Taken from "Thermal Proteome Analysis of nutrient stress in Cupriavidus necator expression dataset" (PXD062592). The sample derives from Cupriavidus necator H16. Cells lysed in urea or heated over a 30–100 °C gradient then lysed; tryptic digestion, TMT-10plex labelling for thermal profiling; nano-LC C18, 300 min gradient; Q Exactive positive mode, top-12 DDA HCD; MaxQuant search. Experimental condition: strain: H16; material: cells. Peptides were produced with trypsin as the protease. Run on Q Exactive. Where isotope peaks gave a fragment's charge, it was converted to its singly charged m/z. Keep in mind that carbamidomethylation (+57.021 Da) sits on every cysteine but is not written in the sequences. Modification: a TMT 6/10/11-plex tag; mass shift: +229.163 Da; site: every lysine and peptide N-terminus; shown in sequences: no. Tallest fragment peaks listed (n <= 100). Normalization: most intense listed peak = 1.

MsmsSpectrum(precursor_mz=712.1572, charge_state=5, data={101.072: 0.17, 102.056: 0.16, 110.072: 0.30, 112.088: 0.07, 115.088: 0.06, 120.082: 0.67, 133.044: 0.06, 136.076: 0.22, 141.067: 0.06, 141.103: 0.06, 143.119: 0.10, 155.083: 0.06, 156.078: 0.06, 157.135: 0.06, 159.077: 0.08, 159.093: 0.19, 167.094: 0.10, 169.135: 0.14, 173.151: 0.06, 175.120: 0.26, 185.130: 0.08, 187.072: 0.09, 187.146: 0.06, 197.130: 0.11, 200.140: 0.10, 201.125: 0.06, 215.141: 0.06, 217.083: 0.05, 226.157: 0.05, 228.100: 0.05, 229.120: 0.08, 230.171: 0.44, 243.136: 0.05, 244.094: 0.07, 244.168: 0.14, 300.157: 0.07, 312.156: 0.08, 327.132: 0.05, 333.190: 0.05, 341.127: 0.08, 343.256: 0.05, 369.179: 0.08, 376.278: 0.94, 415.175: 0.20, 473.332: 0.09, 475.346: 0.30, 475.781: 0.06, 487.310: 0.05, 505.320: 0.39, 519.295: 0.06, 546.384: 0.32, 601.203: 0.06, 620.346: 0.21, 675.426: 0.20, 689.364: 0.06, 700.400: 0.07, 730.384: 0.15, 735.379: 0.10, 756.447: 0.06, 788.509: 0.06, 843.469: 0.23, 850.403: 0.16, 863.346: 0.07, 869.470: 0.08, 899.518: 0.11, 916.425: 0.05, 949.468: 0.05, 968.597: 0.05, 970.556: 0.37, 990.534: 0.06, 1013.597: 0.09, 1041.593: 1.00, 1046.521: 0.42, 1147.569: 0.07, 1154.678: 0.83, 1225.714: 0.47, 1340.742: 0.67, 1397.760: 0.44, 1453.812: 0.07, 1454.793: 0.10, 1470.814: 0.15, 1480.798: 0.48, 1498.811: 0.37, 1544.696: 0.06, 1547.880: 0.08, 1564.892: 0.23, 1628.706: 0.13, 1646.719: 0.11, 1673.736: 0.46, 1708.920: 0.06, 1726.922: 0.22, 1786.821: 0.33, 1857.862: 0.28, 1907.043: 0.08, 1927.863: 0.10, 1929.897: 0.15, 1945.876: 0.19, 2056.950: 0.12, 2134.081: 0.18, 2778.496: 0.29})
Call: DRDAIVAALADGTIDALCSDHTPVDDDEK, 0.99
PTMs: only the fixed ones; Elemental formula: C143[13C]8H244N38[15N]2O56S; Error: +2.6 ppm; Intensity explained: 58%
Fragment annotation:
102.056	imm E
110.072	imm H
112.088	imm R-NH3
133.044	imm C(cam)
141.067	internal GT-H2O
157.135	internal AI-CO
159.077	internal GT
169.135	internal PV-CO
185.130	internal AI
187.072	internal DA
187.146	internal TI-CO
197.130	internal PV
201.125	internal ID-CO
215.141	internal TI
229.120	internal ID
230.171	intact tag
244.094	internal ADG
300.157	b3-NH3(2+)
312.156	internal PVD
376.278	y1
487.310	y2-H2O
505.320	y2
620.346	y3
735.379	y4
850.403	y5
899.518	b6
949.468	y6
970.556	b7
1013.597	a8
1041.593	b8
1046.521	y7
1147.569	y8
1154.678	b9
1225.714	b10
1340.742	b11
1397.760	b12
1470.814	a13
1480.798	b13-H2O
1498.811	b13
1628.706	y12-H2O
1646.719	y12
1708.920	b15-H2O
1726.922	b15
1927.863	y15-H2O
1945.876	y15